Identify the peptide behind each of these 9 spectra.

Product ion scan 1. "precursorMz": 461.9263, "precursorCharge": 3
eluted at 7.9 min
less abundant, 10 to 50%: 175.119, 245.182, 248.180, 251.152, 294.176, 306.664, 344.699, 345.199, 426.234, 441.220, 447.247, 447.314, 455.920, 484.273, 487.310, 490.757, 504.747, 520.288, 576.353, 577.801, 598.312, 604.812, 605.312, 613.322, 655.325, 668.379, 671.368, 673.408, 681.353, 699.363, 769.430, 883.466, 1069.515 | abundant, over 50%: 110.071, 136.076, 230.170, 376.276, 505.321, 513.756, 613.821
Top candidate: (+229.16)-DRNTYEK(+229.16)
How sure: confident, 99%
PTMs: a TMT 6/10/11-plex tag on the N-terminus and a TMT 6/10/11-plex tag on K7 | Bond coverage: 6 of 6 | Protein match: Serotransferrin (TF, P02787) | Cleavage: one end was not made by the enzyme
Explained peaks: immonium Y 136.08, intact tag 230.17, b2 2+ 251.15, b1 345.20, y1 376.28, parent-H2O 3+ 455.92, b2-NH3 484.27, y2-H2O 487.31, b6 2+ 504.75, y2 505.32, y6 2+ 520.29, b3-NH3 598.31, y3 668.38, b4-NH3 699.36, y4 769.43, y5 883.47

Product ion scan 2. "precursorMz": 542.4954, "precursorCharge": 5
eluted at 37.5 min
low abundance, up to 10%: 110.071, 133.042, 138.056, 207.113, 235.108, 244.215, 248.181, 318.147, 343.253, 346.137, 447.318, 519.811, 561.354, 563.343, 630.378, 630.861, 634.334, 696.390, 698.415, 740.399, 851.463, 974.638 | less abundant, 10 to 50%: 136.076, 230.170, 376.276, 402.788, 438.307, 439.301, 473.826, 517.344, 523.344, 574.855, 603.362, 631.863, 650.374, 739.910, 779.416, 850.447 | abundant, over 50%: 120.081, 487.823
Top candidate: (+229.16)-LYGSEAFATDFQDSAAAK(+229.16)K(+229.16) as its M+1 isotope
How sure: fairly confident, 85%
Other possibilities: (+229.16)-LYGSEAFATDFQ(+0.98)DSAAAK(+229.16)K(+229.16), doubtful, 15%
PTMs: a TMT 6/10/11-plex tag on the N-terminus, a TMT 6/10/11-plex tag on K18 and a TMT 6/10/11-plex tag on K19 | Bond coverage: 11 of 18 | Protein match: Alpha-1-antichymotrypsin (SERPINA3, P01011)
Explained peaks, taking the likeliest candidate: immonium F 120.08, immonium Y 136.08, intact tag 230.17, b1 343.25, y1 376.28, y3 2+ 402.79, y4 2+ 438.31, y5 2+ 473.83, y6 2+ 517.34, b3 563.34, y7 2+ 574.86, y8-NH3 2+ 630.38, b4 650.37, b5 779.42, b6 850.45

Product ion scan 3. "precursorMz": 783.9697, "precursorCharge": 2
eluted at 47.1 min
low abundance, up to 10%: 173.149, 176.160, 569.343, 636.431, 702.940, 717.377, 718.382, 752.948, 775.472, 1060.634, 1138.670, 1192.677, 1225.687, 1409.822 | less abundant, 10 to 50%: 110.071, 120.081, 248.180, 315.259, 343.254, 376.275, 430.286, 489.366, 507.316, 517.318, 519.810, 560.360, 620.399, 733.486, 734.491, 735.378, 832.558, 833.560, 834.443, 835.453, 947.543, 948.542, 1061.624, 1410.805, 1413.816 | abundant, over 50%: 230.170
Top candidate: (+229.16)-LSSW(+31.99)VLLMK(+229.16)
How sure: fairly confident, 90%
PTMs: a TMT 6/10/11-plex tag on the N-terminus, dioxidation on W4 and a TMT 6/10/11-plex tag on K9 | Bond coverage: 8 of 8 | Protein match: Alpha-1-antitrypsin (SERPINA1, P01009)
Explained peaks: intact tag 230.17, a1 315.26, b1 343.25, y1 376.28, b2 430.29, y2 507.32, b3 517.32, y3 620.40, b4-H2O 717.38, y4 733.49, b4 735.38, y5 832.56, b6 947.54, b7 1060.63

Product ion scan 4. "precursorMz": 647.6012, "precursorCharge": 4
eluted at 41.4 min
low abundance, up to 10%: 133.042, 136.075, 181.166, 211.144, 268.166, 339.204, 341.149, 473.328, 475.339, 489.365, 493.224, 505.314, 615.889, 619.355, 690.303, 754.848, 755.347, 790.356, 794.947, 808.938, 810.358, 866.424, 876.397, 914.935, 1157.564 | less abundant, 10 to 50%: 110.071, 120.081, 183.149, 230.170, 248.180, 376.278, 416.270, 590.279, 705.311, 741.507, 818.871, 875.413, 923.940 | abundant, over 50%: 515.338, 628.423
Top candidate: (+229.16)-SVVLIPLGAVDDGEHSQNEK(+229.16) with a sodium ion in place of a proton (+21.982 Da) (unlocalised)
How sure: fairly confident, 90%
Protein match: Beta-Ala-His dipeptidase (CNDP1, Q96KN2)
Explained peaks: immonium H 110.07, internal IP-CO 183.15, internal IP 211.14, intact tag 230.17, internal PLG 268.17, internal PLGA 339.20, y1 376.28, b2 416.27, y2 505.31, b3 515.34, y8 2+ 590.28, y3 619.36, b4 628.42, y10 2+ 705.31, b5 741.51, y11 2+ 754.85, y11 2+ M+1 755.35, y12 2+ 790.36, y13-NH3 2+ 810.36, y13 2+ 818.87, y14 2+ 875.41, y15-H2O 2+ 914.94, y15 2+ 923.94

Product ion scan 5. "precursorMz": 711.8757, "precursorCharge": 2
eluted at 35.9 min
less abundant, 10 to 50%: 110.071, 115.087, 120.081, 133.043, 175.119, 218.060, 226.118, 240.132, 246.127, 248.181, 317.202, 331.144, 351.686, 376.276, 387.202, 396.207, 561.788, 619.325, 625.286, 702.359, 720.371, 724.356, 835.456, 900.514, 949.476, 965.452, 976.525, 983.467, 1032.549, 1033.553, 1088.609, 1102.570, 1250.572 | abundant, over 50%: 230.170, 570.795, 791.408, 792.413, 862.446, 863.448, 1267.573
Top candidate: (+229.16)-STSGGTAALGC(+57.02)LV
How sure: confident, 99%
PTMs: a TMT 6/10/11-plex tag on the N-terminus and carbamidomethylation on C11 | Bond coverage: 6 of 12 | Cleavage: one end was not made by the enzyme
Explained peaks: immonium C(cam) 133.04, intact tag 230.17, b1 317.20, b5 619.33, b6-H2O 702.36, b6 720.37, b7 791.41, b8 862.45, b10 1032.55

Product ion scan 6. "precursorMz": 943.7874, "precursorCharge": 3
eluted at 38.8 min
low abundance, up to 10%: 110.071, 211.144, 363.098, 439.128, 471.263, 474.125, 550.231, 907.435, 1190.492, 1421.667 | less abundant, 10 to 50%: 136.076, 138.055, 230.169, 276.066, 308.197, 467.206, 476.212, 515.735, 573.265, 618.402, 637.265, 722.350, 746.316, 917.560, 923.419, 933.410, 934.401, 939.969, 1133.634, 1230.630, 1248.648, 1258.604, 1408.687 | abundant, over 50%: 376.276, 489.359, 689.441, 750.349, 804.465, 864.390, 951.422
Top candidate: (+229.16)-C(+57.02)C(+57.02)SINSPPLYC(+57.02)DSEIDAELK(+229.16)
How sure: confident, 99%
PTMs: a TMT 6/10/11-plex tag on the N-terminus, carbamidomethylation on C1, carbamidomethylation on C2, carbamidomethylation on C11 and a TMT 6/10/11-plex tag on K20 | Bond coverage: 15 of 19 | Protein match: Vitamin D-binding protein (GC, P02774) | Cleavage: one end was not made by the enzyme
Explained peaks: immonium Y 136.08, internal PL 211.14, intact tag 230.17, internal C(+57.02)D 276.07, internal PPL 308.20, internal C(+57.02)DS 363.10, y1 376.28, internal YC(+57.02)D 439.13, internal PPLY 471.26, y2 489.36, b2 550.23, y3 618.40, b3 637.27, y4 689.44, a4 722.35, internal PPLYC(+57.02)D 746.32, b4 750.35, y5 804.47, b5 864.39, y6 917.56, b6-H2O 933.41, b6-NH3 934.40, y14 2+ 939.97, b6 951.42, y8 1133.63, y9-H2O 1230.63, y9 1248.65, b9 1258.60, y10 1408.69, b10 1421.67

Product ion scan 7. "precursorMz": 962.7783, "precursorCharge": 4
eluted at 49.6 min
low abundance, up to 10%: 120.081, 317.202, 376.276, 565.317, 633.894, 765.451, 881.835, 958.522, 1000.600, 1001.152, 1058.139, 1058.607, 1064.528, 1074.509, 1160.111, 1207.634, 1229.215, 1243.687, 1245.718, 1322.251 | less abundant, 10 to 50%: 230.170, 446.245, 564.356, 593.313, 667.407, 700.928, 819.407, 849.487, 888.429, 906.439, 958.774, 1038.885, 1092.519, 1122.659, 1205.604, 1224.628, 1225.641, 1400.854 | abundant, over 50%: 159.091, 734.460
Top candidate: (+229.16)-SEFPESWLWNVEDLK(+229.16)EPPK(+229.16)N(+0.98)GISTK(+229.16)
How sure: confident, 99%
PTMs: a TMT 6/10/11-plex tag on the N-terminus, a TMT 6/10/11-plex tag on K15, a TMT 6/10/11-plex tag on K19, deamidation on N20 and a TMT 6/10/11-plex tag on K25 | Bond coverage: 16 of 24 | Protein match: Complement C3 (C3, P01024)
Explained peaks: immonium F 120.08, immonium W 159.09, intact tag 230.17, b1 317.20, y1 376.28, b2 446.25, y3 564.36, a3 565.32, b3 593.31, y9 2+ 700.93, y5 734.46, y10 2+ 765.45, b5 819.41, y6 849.49, y17 3+ 881.84, b6-H2O 888.43, b6 906.44, parent-NH3 4+ 958.52, parent-NH3 4+ M+1 958.77, b20 3+ 1038.89, y13 2+ 1058.14, a7 1064.53, b7-H2O 1074.51, b7 1092.52, y14 2+ 1122.66, b15 2+ 1160.11, b8 1205.60, b16 2+ 1224.63, y16 2+ 1229.22, y17 2+ 1322.25, y9 1400.85

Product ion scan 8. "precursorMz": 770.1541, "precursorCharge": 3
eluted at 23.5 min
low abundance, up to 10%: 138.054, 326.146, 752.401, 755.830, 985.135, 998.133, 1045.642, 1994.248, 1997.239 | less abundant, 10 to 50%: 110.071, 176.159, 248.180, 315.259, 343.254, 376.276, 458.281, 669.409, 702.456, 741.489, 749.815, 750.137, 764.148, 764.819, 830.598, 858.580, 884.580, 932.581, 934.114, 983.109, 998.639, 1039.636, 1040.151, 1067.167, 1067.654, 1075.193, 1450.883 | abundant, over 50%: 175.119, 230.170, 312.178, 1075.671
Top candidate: (+229.16)-ITGK(+229.16)PIK(+229.16)LTQVEHR as its M+1 isotope
How sure: confident, 99%
PTMs: a TMT 6/10/11-plex tag on the N-terminus, a TMT 6/10/11-plex tag on K4 and a TMT 6/10/11-plex tag on K7 | Bond coverage: 7 of 13
Explained peaks: immonium H 110.07, y1 175.12, intact tag 230.17, y2 312.18, a1 315.26, b1 343.25, parent-NH3 3+ 764.15, b4 858.58, b10 2+ 884.58, y12 2+ 932.58, b11 2+ 934.11, y13 2+ 983.11, b12 2+ 998.64, b13 2+ 1067.17

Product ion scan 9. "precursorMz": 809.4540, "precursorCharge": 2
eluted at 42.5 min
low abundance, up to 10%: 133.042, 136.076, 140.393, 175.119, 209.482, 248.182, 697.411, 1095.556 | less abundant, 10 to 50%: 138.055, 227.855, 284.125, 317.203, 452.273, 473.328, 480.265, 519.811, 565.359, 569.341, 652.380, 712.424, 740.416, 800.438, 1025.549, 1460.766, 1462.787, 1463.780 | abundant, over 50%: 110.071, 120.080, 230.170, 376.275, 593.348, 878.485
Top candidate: (+229.16)-SYLFPEEFK(+229.16)
How sure: confident, 99%
PTMs: a TMT 6/10/11-plex tag on the N-terminus and a TMT 6/10/11-plex tag on K9 | Bond coverage: 7 of 8 | Protein match: Cathepsin O (CTSO, P43234) | Cleavage: one end was not made by the enzyme
Explained peaks: immonium F 120.08, immonium Y 136.08, intact tag 230.17, b1 317.20, y1 376.28, a2 452.27, b2 480.27, a3 565.36, b3 593.35, y3 652.38, a4 712.42, b4 740.42, parent-H2O 2+ 800.44, y5 878.49, y6 1025.55, b7 1095.56

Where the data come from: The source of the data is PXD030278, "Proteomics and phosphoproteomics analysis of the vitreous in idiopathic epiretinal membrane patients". In terms of species, the sample is from Homo sapiens. Recorded for this sample: material: vitreous humor. Enzyme used for proteolysis: trypsin. These are HCD spectra acquired on Orbitrap Exploris 480.